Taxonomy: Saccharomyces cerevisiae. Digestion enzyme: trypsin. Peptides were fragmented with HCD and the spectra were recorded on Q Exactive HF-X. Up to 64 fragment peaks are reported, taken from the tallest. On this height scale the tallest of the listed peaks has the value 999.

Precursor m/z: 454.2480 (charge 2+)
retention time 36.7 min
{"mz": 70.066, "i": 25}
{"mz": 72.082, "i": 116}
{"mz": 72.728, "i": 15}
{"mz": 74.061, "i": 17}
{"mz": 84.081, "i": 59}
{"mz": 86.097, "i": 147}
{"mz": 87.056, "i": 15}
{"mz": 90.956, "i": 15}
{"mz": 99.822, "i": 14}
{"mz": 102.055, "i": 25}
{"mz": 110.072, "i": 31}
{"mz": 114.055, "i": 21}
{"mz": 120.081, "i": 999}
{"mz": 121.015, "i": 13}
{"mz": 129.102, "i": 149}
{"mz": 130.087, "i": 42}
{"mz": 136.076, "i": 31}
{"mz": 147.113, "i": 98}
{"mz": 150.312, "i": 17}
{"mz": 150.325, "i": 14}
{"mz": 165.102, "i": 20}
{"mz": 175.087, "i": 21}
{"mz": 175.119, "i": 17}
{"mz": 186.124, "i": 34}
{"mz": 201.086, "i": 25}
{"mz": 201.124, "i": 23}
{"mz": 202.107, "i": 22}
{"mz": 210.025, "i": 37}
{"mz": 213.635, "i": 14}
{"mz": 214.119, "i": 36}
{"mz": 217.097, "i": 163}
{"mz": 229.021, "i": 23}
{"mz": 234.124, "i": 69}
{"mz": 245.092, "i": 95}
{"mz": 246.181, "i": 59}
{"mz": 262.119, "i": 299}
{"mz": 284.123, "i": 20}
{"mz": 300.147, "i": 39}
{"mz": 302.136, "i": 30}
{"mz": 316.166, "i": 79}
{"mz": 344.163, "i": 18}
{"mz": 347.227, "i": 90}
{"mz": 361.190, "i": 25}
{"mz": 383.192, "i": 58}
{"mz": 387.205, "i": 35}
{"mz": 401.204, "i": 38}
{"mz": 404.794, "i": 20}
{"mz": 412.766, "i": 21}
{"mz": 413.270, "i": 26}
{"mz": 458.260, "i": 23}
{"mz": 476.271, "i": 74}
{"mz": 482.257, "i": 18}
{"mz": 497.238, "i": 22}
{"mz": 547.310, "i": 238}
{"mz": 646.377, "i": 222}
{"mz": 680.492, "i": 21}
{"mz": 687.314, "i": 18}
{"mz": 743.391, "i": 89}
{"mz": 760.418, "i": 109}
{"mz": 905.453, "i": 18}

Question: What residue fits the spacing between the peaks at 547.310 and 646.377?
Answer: The distance between the peaks is 99.067, which fits the residue mass of valine (V), 99.068.

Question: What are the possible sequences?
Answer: FNVAETVK (0.99)

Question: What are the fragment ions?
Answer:
- immonium F, 120.081
- b2, 262.119
- y5, 547.310
- y6, 646.377
- y1-H2O, 129.102
- immonium V, 72.082
- y7, 760.418
- y1, 147.113
- b2-NH3, 245.092
- y3, 347.227
- y7-NH3, 743.391
- y4, 476.271
- a2, 234.124
- y2, 246.181
- immonium K-NH3, 84.081
- y1-NH3, 130.087
- int. VAET, 401.204
- int. NV, 214.119
- int. NV-CO, 186.124
- int. AET, 302.136
- immonium E, 102.055
- int. AE, 201.086
- b3, 361.190
- int. TV, 201.124
- y4-H2O, 458.260
- int. AET-H2O, 284.123
- b3-NH3, 344.163
- immonium T, 74.061
- immonium N, 87.056

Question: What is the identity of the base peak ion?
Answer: The annotation at m/z 120.081 is immonium F, which stands for the immonium ion of phenylalanine.

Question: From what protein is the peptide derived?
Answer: MutS protein homolog 4 (MSH4, P40965), residues 178 to 185.

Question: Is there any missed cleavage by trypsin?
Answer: None.